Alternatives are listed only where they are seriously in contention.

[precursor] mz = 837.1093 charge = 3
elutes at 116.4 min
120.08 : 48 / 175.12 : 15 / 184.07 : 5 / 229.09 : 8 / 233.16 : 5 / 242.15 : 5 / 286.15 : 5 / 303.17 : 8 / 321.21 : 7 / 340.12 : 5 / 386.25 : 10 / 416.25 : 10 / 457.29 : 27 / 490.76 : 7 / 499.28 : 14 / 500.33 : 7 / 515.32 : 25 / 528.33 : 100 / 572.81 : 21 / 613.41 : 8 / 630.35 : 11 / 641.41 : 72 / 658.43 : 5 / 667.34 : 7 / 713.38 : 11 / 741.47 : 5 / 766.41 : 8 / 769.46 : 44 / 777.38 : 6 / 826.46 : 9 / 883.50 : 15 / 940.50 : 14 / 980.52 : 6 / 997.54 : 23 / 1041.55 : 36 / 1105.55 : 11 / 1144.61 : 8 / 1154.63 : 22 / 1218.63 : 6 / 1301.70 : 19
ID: (tmt)-GVAALQNNFFITNLM(ox)DVLQR [0.99]
Modified residues: a TMT 6/10/11-plex tag on the N-terminus and oxidation on M15
Formula: C109[13C]4H182N29[15N]O32S
Explained intensity: 88%
Backbone bonds with an ion: 16 of 19
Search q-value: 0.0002
Order not fixed by the main ion series: G1-V2, T12-L14
Matched peaks:
175.12 → y1
303.17 → y2
416.25 → y3
515.32 → y4
630.35 → y5
777.38 → y6
1105.55 → y9
1218.63 → y10
386.25 → b2
457.29 → b3
528.33 → b4
641.41 → b5
769.46 → b6
883.50 → b7
997.54 → b8
1144.61 → b9
286.15 → y2-NH3
713.38 → y6-CH4SO
826.46 → y7-CH4SO
940.50 → y8-CH4SO
1041.55 → y9-CH4SO
1154.63 → y10-CH4SO
1301.70 → y11-CH4SO
980.52 → b8-NH3
500.33 → a4
613.41 → a5
741.47 → a6
229.09 → NN internal
242.15 → LQ internal
120.08 → immonium F

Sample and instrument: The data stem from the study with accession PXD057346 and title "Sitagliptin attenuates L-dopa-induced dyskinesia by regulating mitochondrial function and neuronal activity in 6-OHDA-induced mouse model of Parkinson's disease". Origin (species): Mus musculus. Recorded for this sample: run type: fraction series; material: striatum; mixed conditions: vehicle + L-dopa and sitagliptin + L-dopa; fraction: fraction 03. Protease: trypsin. The peptide ions were fragmented by HCD; the mass spectrometer was Orbitrap Exploris 240.